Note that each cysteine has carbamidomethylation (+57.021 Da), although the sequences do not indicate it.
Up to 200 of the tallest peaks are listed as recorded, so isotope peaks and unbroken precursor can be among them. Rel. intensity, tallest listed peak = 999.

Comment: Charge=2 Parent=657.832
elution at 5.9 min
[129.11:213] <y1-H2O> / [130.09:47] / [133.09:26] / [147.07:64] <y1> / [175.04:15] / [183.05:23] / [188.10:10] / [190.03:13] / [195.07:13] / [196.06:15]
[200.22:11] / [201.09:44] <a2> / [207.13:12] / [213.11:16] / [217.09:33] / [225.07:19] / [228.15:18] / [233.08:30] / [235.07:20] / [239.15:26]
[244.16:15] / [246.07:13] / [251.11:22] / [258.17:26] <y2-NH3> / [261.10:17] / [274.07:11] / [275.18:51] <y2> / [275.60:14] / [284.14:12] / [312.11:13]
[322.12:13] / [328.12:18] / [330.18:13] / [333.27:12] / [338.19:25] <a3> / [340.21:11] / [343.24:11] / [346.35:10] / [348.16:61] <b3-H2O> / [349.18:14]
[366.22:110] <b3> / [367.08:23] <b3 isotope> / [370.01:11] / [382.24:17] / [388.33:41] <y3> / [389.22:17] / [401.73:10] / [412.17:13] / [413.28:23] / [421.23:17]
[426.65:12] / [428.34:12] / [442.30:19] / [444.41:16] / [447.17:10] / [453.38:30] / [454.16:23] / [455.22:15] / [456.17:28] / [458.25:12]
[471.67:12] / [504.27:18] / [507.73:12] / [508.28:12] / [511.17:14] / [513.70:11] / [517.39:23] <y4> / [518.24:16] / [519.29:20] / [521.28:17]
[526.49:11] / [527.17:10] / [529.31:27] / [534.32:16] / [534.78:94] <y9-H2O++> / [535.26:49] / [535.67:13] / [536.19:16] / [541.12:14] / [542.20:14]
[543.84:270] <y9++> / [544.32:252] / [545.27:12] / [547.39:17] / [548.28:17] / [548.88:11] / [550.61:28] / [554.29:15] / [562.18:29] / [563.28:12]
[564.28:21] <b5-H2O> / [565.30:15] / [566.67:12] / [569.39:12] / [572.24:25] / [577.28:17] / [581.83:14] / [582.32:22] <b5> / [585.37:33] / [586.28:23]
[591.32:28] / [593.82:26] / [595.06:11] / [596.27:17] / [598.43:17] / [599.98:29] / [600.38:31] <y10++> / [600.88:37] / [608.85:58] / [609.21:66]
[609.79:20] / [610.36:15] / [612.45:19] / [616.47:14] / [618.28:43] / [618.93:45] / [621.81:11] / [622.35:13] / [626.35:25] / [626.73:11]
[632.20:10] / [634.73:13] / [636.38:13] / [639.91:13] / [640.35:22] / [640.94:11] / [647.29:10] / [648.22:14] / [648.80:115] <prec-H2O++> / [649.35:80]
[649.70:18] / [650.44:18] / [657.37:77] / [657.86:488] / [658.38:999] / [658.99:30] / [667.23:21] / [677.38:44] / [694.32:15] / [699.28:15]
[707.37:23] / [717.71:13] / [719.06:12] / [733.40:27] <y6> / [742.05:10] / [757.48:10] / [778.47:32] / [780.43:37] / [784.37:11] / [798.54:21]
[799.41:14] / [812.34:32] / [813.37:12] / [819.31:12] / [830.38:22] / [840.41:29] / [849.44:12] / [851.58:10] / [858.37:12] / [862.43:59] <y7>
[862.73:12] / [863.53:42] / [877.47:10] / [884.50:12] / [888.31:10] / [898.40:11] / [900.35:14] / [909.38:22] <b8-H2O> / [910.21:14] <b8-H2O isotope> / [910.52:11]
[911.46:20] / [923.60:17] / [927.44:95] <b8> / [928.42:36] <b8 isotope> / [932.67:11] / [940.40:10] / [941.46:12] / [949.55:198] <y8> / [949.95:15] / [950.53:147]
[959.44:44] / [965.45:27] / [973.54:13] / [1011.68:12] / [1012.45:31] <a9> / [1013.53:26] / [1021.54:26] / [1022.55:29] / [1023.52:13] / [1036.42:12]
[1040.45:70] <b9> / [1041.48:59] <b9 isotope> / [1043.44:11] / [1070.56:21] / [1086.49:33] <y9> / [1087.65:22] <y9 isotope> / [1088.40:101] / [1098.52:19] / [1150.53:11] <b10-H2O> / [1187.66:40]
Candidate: DLHSESEEIKK (99%)
Bonds covered: 9 of 10; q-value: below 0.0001; Source protein: Leucine--tRNA ligase (leuS, A9A564); Position in protein: 885-895; Species: Nitrosopumilus maritimus; Neutral mass: 1313.649 Da; Order not fixed by the main ion series: S6-E7

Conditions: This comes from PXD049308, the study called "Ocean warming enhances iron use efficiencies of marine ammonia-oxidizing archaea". The biological source of the sample is Nitrosopumilus maritimus SCM1. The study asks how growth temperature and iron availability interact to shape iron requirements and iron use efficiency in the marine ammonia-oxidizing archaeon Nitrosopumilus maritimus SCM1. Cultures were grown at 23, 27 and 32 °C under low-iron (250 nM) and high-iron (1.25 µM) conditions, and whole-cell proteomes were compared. Sample details: strain: SCM1; material: whole cells; medium: trace metal clean medium with 1 mM ammonia. Enzyme used for proteolysis: trypsin. Instrument = Orbitrap Fusion. Fragment tolerance: 0.5 m/z.